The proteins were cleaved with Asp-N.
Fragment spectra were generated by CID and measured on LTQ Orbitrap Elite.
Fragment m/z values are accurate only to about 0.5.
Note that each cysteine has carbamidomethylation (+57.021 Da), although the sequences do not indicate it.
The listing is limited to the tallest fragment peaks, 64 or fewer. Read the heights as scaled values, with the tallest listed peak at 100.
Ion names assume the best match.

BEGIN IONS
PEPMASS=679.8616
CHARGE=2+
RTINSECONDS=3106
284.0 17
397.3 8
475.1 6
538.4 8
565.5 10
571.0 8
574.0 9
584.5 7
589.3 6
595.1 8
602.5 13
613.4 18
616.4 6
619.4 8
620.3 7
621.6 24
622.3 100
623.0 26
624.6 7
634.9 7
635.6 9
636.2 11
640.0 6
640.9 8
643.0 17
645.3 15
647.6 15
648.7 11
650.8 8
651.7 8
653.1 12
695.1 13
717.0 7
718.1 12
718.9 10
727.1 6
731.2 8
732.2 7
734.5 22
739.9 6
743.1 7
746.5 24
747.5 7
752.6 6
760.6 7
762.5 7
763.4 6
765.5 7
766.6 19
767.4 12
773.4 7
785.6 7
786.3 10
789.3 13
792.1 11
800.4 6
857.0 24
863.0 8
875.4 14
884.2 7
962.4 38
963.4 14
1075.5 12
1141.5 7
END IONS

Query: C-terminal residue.
That is lysine (K).

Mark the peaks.
ion	m/z
y4	475.1
y6	645.3
y7	746.5
y8	875.4
y9	962.4
y10	1075.5
y11^2+	574.0
y12^2+	622.3
b3	284.0
b11	1141.5
y12-18^2+	613.4
b6-18	595.1
y7 iso1	747.5
y9 iso1	963.4

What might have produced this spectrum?
DPALSETGIKEAK (0.99)

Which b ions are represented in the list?
b3 and b11.

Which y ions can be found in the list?
y4, y6, y7, y8, y9, y10, y11 and y12.

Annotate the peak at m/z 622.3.
The peak at m/z 622.3 is assigned to y12^2+, which represents the last 12 residues (PALSETGIKEAK), charge 2+.

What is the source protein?
Phosphoglycerate mutase (gpm1, P36623), residues 31 to 43.